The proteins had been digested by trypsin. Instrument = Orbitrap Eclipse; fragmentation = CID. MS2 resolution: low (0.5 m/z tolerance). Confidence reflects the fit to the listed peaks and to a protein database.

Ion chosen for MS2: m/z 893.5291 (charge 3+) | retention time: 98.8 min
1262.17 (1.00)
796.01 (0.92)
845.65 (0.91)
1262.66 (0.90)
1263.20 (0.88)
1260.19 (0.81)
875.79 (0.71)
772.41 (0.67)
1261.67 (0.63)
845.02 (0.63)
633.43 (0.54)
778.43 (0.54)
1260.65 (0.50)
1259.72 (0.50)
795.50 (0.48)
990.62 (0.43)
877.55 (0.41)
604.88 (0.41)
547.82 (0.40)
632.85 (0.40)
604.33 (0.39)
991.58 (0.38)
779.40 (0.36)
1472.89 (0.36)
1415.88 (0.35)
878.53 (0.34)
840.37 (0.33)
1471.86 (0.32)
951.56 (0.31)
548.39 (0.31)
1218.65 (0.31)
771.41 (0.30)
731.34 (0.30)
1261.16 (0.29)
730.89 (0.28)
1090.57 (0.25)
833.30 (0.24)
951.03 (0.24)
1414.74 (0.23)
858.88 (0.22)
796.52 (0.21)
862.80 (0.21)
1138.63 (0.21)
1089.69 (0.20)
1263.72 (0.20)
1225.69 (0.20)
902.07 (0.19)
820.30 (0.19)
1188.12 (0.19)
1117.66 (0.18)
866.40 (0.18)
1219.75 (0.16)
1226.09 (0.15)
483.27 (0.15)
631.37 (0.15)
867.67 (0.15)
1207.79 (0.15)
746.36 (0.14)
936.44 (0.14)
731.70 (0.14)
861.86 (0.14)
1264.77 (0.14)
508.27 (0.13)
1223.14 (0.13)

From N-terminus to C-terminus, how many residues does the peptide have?
Number of residues: 19.

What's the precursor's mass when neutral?
The m/z less the proton mass (1.00728), all multiplied by 3, is 2677.565 Da.

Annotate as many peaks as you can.
483.27: b3^2; 547.82: b4^2; 604.33: b5^2; 631.37: y6; 632.85: b6^2; 731.34: b8^2; 778.43: y7; 795.50: b9^2; 845.02: b10^2; 877.55: y8; 951.56: b12^2; 990.62: y9; 1089.69: y10; 1138.63: y18^2; 1207.79: b5; 1218.65: y11; 1219.75: y11 M+1; 1414.74: y13; 1471.86: y14; 1472.89: y14 M+1

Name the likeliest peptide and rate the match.
[TMTpro]-VK[TMTpro]EELGPVEVLVFNAGITR - near certain, 99%